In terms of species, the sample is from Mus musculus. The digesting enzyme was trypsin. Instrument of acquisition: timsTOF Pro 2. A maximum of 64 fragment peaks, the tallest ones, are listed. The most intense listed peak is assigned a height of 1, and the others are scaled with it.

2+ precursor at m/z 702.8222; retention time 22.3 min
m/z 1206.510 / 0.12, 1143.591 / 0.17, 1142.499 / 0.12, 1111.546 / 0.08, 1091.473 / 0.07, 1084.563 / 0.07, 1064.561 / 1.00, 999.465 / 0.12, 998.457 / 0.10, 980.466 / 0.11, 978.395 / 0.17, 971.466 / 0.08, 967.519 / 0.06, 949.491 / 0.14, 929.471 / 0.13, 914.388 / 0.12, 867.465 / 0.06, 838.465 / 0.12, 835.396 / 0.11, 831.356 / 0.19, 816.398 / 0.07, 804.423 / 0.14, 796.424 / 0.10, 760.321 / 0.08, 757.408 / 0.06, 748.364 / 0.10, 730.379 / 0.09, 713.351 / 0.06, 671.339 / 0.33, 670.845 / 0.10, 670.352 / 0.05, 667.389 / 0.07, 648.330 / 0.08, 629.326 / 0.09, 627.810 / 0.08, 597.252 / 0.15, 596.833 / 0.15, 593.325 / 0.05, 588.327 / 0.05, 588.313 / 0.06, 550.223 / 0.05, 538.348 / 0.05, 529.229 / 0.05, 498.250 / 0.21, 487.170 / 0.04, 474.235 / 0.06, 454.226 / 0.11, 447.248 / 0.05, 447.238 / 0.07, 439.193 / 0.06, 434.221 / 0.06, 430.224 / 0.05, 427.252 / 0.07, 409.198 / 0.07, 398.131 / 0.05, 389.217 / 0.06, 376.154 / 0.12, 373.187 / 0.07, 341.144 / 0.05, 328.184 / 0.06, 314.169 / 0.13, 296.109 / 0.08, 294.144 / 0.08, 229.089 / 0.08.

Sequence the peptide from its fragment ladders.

The neutral mass of the precursor (m/z 702.8222, 2+) is 1403.630 Da.

y ions read from the C-terminal end; the starting point is water plus a proton (19.018):
y(n) 434.221: +415.203 = a gap (residues unknown)
y(n) 597.252: +163.031 = M(+31.99)
y(n) 760.321: +163.069 = Y
y(n) 831.356: +71.035 = A
y(n) 978.395: +147.039 = M(+15.99)
y(n) 1091.473: +113.078 = L/I
y(n) 1206.510: +115.037 = D
Intact peptide (MH+) less the final y ion: 198.13 = a mass that would fit V + V

Reading from the N-terminal end, the b series starts at a proton (1.007):
b(n) 314.169: +313.162 = a gap (residues unknown)
b(n) 427.252: +113.083 = L/I

That gives (198.13 Da)DLM[Oxidation]AYM[Dioxidation](415.203 Da); these steps do not settle the rest. Any L could be I.

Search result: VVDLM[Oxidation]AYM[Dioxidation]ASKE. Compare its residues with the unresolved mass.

198.13 Da is VV, whose residues add up to 198.137.
415.203 Da is ASKE, whose residues add up to 415.207.
Its calculated mass is 1403.631 Da, and the precursor gives 1403.630.

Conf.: 0.90
Marked peaks:
314.17	b3
427.25	b4
434.22	y4
597.25	y5
760.32	y6
831.36	y7
914.39	y8-CH4SO
978.40	y8
1091.47	y9
1142.50	y10-CH4SO
1206.51	y10